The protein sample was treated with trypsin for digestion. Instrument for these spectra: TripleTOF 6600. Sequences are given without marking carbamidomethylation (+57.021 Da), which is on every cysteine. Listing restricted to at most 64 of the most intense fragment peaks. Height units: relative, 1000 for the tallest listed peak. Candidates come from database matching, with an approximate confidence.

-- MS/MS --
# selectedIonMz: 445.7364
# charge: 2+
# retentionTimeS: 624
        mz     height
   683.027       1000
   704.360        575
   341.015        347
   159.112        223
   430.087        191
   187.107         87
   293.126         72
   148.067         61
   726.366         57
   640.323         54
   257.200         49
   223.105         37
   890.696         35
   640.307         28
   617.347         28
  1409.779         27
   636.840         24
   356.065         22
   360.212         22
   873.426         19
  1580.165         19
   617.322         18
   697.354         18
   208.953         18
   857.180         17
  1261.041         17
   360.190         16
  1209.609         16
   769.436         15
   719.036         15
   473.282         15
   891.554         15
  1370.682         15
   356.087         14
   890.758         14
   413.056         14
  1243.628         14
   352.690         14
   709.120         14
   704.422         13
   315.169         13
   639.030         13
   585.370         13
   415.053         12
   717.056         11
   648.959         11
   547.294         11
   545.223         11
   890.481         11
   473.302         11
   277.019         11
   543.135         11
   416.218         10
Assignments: none made
Candidate: no confident match
Measured neutral mass: 889.458 Da